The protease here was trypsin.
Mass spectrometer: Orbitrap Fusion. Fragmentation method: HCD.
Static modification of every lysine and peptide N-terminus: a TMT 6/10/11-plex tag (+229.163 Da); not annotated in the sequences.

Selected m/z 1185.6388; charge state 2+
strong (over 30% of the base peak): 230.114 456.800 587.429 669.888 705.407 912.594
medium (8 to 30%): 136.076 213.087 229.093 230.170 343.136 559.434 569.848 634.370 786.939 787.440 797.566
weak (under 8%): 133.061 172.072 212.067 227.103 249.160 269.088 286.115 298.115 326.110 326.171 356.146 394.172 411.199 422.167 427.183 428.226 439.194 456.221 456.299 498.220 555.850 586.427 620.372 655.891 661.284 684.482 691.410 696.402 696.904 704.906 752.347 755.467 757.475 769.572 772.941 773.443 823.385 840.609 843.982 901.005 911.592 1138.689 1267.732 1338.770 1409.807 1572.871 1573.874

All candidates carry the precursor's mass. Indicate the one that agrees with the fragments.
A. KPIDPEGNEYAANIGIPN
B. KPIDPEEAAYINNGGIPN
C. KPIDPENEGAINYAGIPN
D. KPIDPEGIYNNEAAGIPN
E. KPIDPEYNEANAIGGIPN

Result: B, KPIDPEEAAYINNGGIPN. Matched fragment ions of the b and y series: 7 for A, 13 for B, 7 for C, 7 for D and 7 for E.

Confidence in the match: very high
Interpreted peaks:
133.061 → y1
136.076 → imm. Y
172.072 → internal NG
213.087 → y2-NH3
227.103 → internal PE
229.093 → internal NN
230.114 → y2
230.170 → whole tag
286.115 → internal NNG
326.171 → y3-NH3
343.136 → internal NNGG
356.146 → internal PEE
427.183 → internal PEEA
498.220 → internal PEEAA
559.434 → a1
587.429 → b1
661.284 → internal PEEAAY
684.482 → b2
696.402 → b9-H2O++
696.904 → b9-H2O++ iso1
705.407 → b9++
769.572 → a3
786.939 → b10++
787.440 → b10++ iso1
797.566 → b3
912.594 → b4
1138.689 → b6
1267.732 → b7
1338.770 → b8
1409.807 → b9
1572.871 → b10
1573.874 → b10 iso1